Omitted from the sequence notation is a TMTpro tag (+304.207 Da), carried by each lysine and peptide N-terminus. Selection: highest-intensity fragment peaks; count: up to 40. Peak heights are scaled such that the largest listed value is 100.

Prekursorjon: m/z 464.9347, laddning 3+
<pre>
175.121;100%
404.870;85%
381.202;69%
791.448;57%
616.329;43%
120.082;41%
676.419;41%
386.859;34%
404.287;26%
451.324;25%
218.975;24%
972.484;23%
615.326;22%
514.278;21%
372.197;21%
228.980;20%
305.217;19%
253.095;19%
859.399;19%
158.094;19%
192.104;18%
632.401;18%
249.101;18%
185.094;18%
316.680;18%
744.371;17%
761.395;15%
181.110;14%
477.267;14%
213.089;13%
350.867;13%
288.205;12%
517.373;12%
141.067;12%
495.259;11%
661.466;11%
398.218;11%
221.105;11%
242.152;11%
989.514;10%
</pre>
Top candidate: VLDETARER
Confidence: very high, 99%
Formula: C52[13C]7H102N16[15N]2O20
Precursor error: +9.3 ppm
Backbone bonds with an ion: 5 of 8
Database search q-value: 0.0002
Protein's organism: Mus musculus
Order taken from the database: T5-E8
Assigned peaks: y1-NH3 (158.09); y1 (175.12); intact tag (305.22); y5++ (316.68); y6-H2O++ (372.20); y6++ (381.20); b1 (404.29); y8++ (495.26); y4-NH3 (514.28); b2 (517.37); y5-NH3 (615.33); b3 (632.40); y6-NH3 (744.37); y6 (761.40); y7-NH3 (859.40); y8-NH3 (972.48); y8 (989.51)

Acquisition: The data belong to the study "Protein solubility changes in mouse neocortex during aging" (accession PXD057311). Sample: Mus musculus. Neocortex tissue fractions run on short gels, in-gel trypsin digestion, TMT 18-plex labelling, pooling, basic pH reverse phase fractionation, nano C18 LC-MS/MS (90 min gradient) in data-dependent HCD mode on an Orbitrap. Protease for the digest: trypsin. Spectra from Orbitrap Exploris 480, fragmentation method HCD.